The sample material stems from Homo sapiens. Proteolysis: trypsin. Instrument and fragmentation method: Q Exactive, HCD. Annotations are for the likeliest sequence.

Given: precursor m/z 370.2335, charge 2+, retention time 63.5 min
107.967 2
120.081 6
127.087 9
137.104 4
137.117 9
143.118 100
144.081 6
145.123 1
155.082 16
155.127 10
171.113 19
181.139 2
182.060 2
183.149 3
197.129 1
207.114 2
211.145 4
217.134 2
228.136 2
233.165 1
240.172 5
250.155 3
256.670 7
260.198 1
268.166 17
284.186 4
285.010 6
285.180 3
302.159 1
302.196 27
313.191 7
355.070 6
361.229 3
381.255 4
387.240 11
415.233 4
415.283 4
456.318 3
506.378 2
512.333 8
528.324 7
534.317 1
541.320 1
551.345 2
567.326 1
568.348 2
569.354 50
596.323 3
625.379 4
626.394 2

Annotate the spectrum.
143.12 -> a2, 569.35 -> y5, 302.20 -> y2, 171.11 -> b2, 268.17 -> int. LGP, 155.08 -> int. GP, 155.13 -> y1, 127.09 -> int. GP-CO, 137.12 -> y1-H2O, 512.33 -> y4, 256.67 -> y4 2+, 120.08 -> immonium F, 415.28 -> y3, 415.23 -> int. GPLF, 284.19 -> y2-H2O, 211.15 -> int. PL, 183.15 -> int. PL-CO, 361.23 -> prec-H2O 2+, 285.18 -> y5 2+, 228.14 -> b3, 567.33 -> b6-H2O

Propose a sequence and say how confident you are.
GLGPLFK[Label:13C(6)15N(2)]
Estimated confidence: near certain